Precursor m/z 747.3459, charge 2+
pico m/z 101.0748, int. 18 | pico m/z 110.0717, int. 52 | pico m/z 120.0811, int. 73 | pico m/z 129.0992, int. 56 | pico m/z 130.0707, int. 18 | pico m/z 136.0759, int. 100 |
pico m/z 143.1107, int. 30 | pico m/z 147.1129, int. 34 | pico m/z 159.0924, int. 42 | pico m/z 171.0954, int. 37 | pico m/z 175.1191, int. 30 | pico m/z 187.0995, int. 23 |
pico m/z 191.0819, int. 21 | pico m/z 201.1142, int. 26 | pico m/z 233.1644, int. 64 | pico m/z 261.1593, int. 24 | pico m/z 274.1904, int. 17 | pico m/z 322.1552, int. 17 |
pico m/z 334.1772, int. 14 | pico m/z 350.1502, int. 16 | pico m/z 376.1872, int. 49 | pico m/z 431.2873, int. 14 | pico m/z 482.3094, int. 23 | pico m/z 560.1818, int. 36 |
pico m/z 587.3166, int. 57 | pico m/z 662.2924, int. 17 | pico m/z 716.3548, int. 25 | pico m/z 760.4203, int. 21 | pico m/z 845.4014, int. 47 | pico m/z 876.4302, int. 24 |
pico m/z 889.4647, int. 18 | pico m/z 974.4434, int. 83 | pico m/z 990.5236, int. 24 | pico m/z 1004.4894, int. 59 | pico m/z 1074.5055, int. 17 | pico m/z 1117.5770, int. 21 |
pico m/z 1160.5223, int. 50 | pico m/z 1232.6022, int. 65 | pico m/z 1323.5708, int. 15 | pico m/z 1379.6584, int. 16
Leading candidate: AVYWEEEPSEVR [99%]
Elemental formula: C67H96N16O23; Monoisotopic mass: 1492.6834 Da; Precursor error: -4.1 ppm; Share of listed intensity explained: 36%; Backbone bonds with an ion: 8 of 11; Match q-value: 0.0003; From protein: SEC23-interacting protein (SEC23IP, A0A8V0XG70); Residues: 436-447; Protein's organism: Gallus gallus; Neutral mass: 1492.677 Da
Annotation: 175.12 [y1], 274.19 [y2], 587.32 [y5], 716.35 [y6], 845.40 [y7], 974.44 [y8], 1160.52 [y9], 1323.57 [y10], 662.29 [y10(2+)], 334.18 [b3], 136.08 [Y immonium], 159.09 [W immonium]

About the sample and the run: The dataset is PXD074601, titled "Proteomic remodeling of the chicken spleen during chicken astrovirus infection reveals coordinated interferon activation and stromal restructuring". The sample was taken from Gallus gallus. Sample details: strain: specific-pathogen-free White Leghorn; material: spleen; time: 4 days post-infection. Proteins were proteolysed with trypsin. Data were collected on Q Exactive.